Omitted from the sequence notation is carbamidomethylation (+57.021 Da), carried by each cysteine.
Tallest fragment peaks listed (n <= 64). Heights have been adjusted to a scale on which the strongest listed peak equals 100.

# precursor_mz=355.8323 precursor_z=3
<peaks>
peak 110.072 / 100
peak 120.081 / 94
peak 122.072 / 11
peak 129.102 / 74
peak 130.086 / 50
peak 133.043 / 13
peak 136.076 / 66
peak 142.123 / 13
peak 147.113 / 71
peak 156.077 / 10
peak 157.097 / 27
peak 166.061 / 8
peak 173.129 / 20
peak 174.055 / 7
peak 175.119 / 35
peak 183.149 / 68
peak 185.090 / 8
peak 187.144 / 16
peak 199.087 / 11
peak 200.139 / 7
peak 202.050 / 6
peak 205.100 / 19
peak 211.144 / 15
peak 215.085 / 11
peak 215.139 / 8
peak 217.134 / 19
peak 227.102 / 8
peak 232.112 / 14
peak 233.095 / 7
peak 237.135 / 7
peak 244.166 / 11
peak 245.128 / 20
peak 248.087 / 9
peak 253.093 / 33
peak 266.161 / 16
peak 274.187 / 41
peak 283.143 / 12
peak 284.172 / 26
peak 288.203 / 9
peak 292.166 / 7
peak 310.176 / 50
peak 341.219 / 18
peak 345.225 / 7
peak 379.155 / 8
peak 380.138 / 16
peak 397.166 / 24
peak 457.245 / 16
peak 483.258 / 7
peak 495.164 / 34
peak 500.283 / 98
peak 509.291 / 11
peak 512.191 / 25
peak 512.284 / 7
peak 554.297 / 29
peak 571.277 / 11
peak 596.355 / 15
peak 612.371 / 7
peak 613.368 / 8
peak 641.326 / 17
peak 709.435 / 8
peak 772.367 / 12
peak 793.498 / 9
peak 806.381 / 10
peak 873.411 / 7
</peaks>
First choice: CVHDPFYK, 0.99
Mods: only the fixed ones
Formula: C49H68N12O13S
Calculated monoisotopic mass: 1064.4750 Da
Mass error: +0.1 ppm
Share of listed intensity explained: 45%
Observed mass: 1064.475 Da
Peak labels: [(110.072, "immonium H"), (120.081, "immonium F"), (129.102, "y1-H2O"), (147.113, "y1"), (136.076, "immonium Y"), (130.086, "y1-NH3"), (310.176, "y2"), (554.297, "y4"), (512.191, "b4"), (397.166, "b3"), (457.245, "y3"), (232.112, "a2"), (133.043, "a1"), (199.087, "b3^2"), (806.381, "y6"), (379.155, "b3-H2O"), (292.166, "y2-H2O")]

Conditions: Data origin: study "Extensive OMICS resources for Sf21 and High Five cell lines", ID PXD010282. The study covers Spodoptera frugiperda and Trichoplusia ni. Sample conditions: strain: Sf21; material: cells; extract: tryptic peptides, high pH reversed-phase prefractionated; method: MaxQuant Andromeda peak list, HCD FTMS. Proteins were subjected to digestion with trypsin. The software merged each recognised isotope cluster into one peak at charge 1.